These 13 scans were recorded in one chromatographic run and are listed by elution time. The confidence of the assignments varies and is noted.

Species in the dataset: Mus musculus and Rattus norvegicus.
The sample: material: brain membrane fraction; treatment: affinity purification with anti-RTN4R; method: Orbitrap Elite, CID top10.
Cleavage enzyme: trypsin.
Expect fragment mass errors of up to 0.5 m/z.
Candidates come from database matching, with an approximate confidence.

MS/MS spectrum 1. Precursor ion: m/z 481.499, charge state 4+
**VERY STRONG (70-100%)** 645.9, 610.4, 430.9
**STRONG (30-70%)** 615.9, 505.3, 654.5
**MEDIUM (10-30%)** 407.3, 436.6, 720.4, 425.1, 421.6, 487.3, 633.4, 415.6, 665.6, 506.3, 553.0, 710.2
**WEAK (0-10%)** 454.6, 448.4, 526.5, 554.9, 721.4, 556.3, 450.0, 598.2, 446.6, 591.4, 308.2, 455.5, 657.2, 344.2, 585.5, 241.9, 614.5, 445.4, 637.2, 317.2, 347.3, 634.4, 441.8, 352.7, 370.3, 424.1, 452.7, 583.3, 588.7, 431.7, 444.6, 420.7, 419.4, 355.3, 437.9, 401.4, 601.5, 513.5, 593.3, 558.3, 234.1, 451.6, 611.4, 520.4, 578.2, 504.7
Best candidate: SAHKGFK(cam)GAYDAQGTLSK - 0.30; else SAHK(cam)GFKGAYDAQGTLSK - 0.15; else SAHKGFKGAYD(cam)AQGTLSK - 0.10; else SAH(cam)KGFKGAYDAQGTLSK - 0.10; else another sequence or form - 0.35
Observed mass: 1921.967 Da
Matched peaks (best match):
- y2, 234.1
- y3, 347.3
- b12+++, 430.9
- y4, 448.4
- y5-H2O, 487.3
- y5, 505.3
- y5 iso1, 506.3
- b15+++, 526.5
- b10++, 553.0
- y11++, 556.3
- b11++, 610.4
- y6, 633.4
- y6 iso1, 634.4
- b12++, 645.9
- b13++, 710.2

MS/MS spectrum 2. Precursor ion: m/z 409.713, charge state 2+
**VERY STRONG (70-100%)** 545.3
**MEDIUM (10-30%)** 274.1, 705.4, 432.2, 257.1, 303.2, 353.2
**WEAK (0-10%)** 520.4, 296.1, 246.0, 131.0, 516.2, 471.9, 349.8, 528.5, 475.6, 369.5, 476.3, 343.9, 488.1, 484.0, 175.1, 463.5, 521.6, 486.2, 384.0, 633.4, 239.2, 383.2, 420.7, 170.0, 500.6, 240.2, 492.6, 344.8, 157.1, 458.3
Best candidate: (fo)-C(cam)GSVLVR - 0.80; else SWELGAR - 0.05; else another sequence or form - 0.15
Observed mass: 817.411 Da
Matched peaks (best match):
- b2, 246.0
- y2-NH3, 257.1
- y2, 274.1
- b4, 432.2
- b5, 545.3

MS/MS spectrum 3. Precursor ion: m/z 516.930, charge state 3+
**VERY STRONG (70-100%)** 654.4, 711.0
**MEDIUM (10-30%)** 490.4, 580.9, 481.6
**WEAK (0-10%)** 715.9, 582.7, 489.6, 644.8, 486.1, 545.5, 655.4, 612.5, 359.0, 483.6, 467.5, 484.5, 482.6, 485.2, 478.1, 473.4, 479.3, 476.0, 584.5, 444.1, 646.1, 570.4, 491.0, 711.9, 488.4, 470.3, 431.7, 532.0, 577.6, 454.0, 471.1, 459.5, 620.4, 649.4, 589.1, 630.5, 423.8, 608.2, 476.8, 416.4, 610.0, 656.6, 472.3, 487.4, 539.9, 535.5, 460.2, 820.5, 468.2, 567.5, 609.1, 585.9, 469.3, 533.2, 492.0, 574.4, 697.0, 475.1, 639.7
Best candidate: KLFADAE(cam)EEQRR - 0.30; else KLFAD(cam)AEEEQRR - 0.30; else KLFADAEE(cam)EQRR - 0.05; else another sequence or form - 0.35
Observed mass: 1547.768 Da
Matched peaks (best match):
- b8++, 481.6
- y9++, 580.9
- y10++, 654.4
- y11++, 711.0

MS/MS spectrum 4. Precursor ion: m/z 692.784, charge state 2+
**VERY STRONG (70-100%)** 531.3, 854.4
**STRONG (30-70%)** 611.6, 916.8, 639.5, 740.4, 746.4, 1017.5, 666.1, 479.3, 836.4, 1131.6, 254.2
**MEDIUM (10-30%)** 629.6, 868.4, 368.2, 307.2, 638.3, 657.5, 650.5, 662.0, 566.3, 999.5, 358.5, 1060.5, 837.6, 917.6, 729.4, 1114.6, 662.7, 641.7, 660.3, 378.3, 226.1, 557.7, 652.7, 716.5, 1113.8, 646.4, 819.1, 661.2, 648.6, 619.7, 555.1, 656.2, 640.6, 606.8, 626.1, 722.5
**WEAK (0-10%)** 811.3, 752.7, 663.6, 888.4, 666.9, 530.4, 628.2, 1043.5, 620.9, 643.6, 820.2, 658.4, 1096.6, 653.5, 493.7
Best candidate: (fo)-GPANYNTC(cam)TAC(cam)K - 0.90
Theoretical neutral mass: 1383.5547 Da
Observed mass: 1383.553 Da
Residues whose order the peaks leave open: P2-A3, C11-K12
Matched peaks:
- a3, 226.1
- b3, 254.2
- y2, 307.2
- b4, 368.2
- y3, 378.3
- y4, 479.3
- b5, 531.3
- y9++, 566.3
- b6-NH3, 628.2
- y5, 639.5
- y5 iso1, 640.6
- y11++, 650.5
- b7-NH3, 729.4
- y6, 740.4
- b7, 746.4
- y7, 854.4
- b8-H2O, 888.4
- y8-H2O, 999.5
- y8, 1017.5
- b10-H2O, 1060.5
- y9, 1131.6

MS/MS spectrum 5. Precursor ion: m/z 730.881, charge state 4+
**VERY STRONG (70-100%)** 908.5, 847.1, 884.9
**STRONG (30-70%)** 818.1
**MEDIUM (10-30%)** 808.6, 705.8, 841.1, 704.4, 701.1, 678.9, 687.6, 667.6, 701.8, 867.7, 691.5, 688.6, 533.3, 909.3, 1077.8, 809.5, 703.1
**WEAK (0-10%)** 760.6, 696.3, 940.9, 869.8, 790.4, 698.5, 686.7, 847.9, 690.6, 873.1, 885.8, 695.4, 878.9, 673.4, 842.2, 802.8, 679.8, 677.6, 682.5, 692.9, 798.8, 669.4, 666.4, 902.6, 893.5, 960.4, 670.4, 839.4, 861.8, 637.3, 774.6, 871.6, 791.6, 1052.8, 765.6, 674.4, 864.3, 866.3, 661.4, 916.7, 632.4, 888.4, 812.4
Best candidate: TPALSPQRPLTTQQPQSGTLK(fo)EPDSSK - 0.45; else TPALSPQRPLTTQQPQS(fo)GTLKEPDSSK - 0.15; else TPALSPQRPLTTQQPQSGT(fo)LKEPDSSK - 0.10; else another sequence or form - 0.30
Observed mass: 2919.495 Da
Matched peaks (best match):
- y5, 533.3
- b13-H2O++, 687.6
- b7, 695.4
- b13++, 696.3
- y13++, 701.8
- b14++, 760.6
- y14++, 765.6
- y22+++ or y7, 818.1
- y23+++, 847.1
- b24+++, 867.7
- b16++, 873.1
- y24+++, 884.9
- y25+++, 908.5

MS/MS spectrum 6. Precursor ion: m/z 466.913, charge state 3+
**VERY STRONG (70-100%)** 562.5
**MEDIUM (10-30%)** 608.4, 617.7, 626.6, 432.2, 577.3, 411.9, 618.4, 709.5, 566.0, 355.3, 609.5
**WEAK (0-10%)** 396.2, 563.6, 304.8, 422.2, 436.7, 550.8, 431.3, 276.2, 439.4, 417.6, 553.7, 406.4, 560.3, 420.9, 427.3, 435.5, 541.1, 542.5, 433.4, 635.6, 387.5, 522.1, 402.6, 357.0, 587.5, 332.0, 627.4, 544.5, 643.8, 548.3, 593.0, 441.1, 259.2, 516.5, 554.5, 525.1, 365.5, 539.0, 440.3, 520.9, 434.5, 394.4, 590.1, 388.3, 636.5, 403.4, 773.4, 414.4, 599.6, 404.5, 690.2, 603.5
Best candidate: FQD(cam)EITYGLKK - 0.40; else FQDE(cam)ITYGLKK - 0.35; else another sequence or form - 0.25
Observed mass: 1397.717 Da
Matched peaks (best match):
- b2, 276.2
- y5++, 304.8
- y6++, 355.3
- b6++, 396.2
- y7++, 411.9
- y9++, 562.5
- b4, 577.3
- y5, 608.4
- y5 iso1, 609.5
- y10++, 626.6
- y6, 709.5

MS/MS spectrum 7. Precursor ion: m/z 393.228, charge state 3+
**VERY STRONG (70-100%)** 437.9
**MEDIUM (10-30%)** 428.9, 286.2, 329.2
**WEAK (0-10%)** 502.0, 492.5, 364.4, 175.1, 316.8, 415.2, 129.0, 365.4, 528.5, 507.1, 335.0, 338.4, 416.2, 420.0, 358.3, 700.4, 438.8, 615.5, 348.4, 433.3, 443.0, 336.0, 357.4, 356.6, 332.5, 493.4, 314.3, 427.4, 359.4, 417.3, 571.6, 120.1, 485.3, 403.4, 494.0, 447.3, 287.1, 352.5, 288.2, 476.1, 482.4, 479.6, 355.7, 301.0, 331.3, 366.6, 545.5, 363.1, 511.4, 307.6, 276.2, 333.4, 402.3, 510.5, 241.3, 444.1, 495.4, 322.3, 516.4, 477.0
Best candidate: (fo)-FKELSTLRR - 0.85; else another sequence or form - 0.15
Theoretical neutral mass: 1176.6615 Da
Observed mass: 1176.662 Da
Residues whose order the peaks leave open: S5-R8
Matched peaks:
- immonium F, 120.1
- y1, 175.1
- b2-H2O, 286.2
- y5++, 316.8
- y7-H2O++, 428.9
- b3, 433.3
- y7++, 437.9
- y8++, 502.0

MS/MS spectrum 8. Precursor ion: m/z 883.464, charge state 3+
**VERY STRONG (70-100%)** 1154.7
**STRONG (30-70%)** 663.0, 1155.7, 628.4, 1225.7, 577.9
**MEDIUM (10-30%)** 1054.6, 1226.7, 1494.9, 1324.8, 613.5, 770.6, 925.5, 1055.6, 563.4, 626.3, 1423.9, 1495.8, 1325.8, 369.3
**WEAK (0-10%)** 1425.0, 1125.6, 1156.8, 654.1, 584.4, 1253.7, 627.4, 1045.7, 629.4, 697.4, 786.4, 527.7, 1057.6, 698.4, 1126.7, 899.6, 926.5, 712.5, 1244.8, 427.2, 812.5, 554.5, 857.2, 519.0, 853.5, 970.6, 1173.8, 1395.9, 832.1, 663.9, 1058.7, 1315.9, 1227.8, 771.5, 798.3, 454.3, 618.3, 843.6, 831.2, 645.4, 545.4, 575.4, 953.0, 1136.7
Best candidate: (fo)-VGSSLRPSLEAQAVAPSAEWSKPPR - 0.80; else another sequence or form - 0.20
Observed mass: 2647.370 Da
Matched peaks:
- y3, 369.3
- b11++, 563.4
- y10++, 577.9
- y5, 584.4
- y11++, 613.5
- b6, 628.4
- b6 iso1, 629.4
- b13-H2O++ or y12-H2O++, 654.1
- y12++ or b13++, 663.0
- a7, 697.4
- b14++, 712.5
- y6, 770.6
- y6 iso1, 771.5
- b8, 812.5
- y16-H2O++, 853.5
- y7, 899.6
- b9, 925.5
- b9 iso1, 926.5
- y8, 970.6
- b10, 1054.6
- b10 iso1, 1055.6
- y9, 1057.6
- y9 iso1, 1058.7
- b11, 1125.6
- b11 iso1, 1126.7
- y10, 1154.7
- y10 iso1, 1155.7
- y11, 1225.7
- y11 iso1, 1226.7
- b12, 1253.7
- y12 or b13, 1324.8
- y13, 1395.9
- b14, 1423.9
- b14 iso1, 1425.0
- b15, 1494.9
- b15 iso1, 1495.8

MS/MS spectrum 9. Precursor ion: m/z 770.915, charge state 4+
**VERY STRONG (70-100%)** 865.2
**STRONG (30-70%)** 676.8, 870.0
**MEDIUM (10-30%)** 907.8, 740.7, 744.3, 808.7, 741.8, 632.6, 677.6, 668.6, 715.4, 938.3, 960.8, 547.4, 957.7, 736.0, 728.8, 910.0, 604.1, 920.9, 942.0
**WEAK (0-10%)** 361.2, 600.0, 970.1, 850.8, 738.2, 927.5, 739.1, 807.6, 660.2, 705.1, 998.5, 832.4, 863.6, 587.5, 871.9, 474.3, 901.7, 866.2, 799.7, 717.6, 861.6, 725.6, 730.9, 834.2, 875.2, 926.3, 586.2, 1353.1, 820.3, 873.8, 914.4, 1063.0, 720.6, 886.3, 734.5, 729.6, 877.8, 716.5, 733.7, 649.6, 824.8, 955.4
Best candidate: none found
Observed mass: 3079.631 Da

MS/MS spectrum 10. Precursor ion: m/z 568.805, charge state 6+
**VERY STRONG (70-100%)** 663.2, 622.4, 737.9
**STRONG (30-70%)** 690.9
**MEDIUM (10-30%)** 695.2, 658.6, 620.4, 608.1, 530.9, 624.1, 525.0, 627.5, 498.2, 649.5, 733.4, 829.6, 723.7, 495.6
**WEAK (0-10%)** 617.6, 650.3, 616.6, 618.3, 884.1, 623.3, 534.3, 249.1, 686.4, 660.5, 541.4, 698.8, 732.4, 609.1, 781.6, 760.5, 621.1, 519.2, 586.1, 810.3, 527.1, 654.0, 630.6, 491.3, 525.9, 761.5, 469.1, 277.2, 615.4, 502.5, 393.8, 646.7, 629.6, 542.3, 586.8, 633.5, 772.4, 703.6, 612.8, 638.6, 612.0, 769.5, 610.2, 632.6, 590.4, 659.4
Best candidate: YLGQGLQYGSFTDLRHPTDLLSH(cam)PLPLRR - 0.40; else YLGQGLQYGSFTDLRH(cam)PTDLLSHPLPLRR - 0.15; else YLGQGLQYGSFTDLRHPTD(cam)LLSHPLPLRR - 0.10; else another sequence or form - 0.35
Observed mass: 3406.786 Da
Matched peaks (best match):
- a2, 249.1
- b2, 277.2
- b5, 519.2
- y4, 541.4
- y15+++, 622.4
- y12++, 737.9
- b7, 760.5

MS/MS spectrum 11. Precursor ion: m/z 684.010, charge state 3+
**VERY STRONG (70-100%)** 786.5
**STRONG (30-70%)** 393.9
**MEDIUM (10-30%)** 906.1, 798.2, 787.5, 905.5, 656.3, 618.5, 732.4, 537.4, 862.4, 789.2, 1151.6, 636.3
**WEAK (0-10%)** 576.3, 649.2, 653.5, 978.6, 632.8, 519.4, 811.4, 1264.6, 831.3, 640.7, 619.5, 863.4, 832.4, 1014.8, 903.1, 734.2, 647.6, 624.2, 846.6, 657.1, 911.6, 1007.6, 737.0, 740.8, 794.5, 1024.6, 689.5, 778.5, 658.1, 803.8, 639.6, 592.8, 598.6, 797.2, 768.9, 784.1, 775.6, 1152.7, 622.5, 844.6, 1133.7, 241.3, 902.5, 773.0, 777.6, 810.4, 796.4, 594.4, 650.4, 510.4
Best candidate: (fo)-LVSQDNFGFDLPAVEAATK - 0.70; else another sequence or form - 0.30
Observed mass: 2049.008 Da
Matched peaks:
- b2, 241.3
- y8++, 393.9
- y5, 519.4
- b10++, 576.3
- y6, 618.5
- b11++, 632.8
- y7, 689.5
- y8, 786.5
- y8 iso1, 787.5
- y15-H2O++, 789.2
- y15++, 798.2
- b15++, 831.3
- y16++, 862.4
- y17++, 905.5
- y10, 1014.8
- b10-H2O, 1133.7
- b10, 1151.6
- b10 iso1, 1152.7
- b11, 1264.6

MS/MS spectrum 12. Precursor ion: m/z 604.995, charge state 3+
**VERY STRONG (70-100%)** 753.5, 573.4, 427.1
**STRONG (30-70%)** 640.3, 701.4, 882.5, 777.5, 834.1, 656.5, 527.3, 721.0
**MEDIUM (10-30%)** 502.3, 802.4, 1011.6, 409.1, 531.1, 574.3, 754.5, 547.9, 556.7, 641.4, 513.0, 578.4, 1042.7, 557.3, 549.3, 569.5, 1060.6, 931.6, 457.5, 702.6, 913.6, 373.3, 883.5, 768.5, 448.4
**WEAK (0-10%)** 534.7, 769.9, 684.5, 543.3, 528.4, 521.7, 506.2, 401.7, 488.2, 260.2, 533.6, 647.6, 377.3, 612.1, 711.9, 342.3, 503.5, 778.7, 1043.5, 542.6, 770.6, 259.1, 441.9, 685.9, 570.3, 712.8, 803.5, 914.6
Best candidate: (fo)-DINRLLEETQAELLK - 0.85; else another sequence or form - 0.15
Theoretical neutral mass: 1811.9629 Da
Observed mass: 1811.963 Da
Residues whose order the peaks leave open: D1-R4
Matched peaks:
- y2, 260.2
- y3, 373.3
- b6++, 377.3
- y7++, 401.7
- b7++, 441.9
- y4, 502.3
- y4 iso1, 503.5
- b8++, 506.2
- b4, 527.3
- b4 iso1, 528.4
- y9++, 531.1
- b9-H2O++, 547.9
- y5, 573.4
- y5 iso1, 574.3
- b5, 640.3
- b5 iso1, 641.4
- b11-H2O++, 647.6
- b11++, 656.5
- y6, 701.4
- y6 iso1, 702.6
- b12-H2O++, 711.9
- b12++, 721.0
- b6, 753.5
- b6 iso1, 754.5
- b13-H2O++, 768.5
- b13++, 777.5
- y7, 802.4
- y7 iso1, 803.5
- b14++, 834.1
- b7, 882.5
- b7 iso1, 883.5
- y8, 931.6
- b8, 1011.6
- y9, 1060.6

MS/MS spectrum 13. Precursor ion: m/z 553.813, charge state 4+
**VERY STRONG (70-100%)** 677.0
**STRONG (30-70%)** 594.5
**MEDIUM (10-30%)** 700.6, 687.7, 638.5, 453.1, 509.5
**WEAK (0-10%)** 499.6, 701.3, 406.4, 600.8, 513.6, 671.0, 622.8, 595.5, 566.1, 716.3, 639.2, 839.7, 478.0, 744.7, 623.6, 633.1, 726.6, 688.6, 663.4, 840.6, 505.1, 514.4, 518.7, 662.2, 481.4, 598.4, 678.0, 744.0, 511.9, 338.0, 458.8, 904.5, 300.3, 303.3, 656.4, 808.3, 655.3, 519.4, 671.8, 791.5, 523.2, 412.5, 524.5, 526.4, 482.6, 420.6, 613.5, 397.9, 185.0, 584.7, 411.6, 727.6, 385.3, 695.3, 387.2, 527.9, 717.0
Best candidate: LADLK(cam)QLWGLLIEETEKR - 0.60; else LAD(cam)LKQLWGLLIEETEKR - 0.10; else (cam)-LADLKQLWGLLIEETEKR - 0.05; else another sequence or form - 0.25
Observed mass: 2211.223 Da
Matched peaks (best match):
- y7++ or y11-NH3+++, 453.1
- y8++, 509.5
- y9++, 566.1
- y10++, 594.5
- y14+++, 600.8
- y15+++, 638.5
- y16+++, 677.0
- y11++, 687.7
- y17+++, 700.6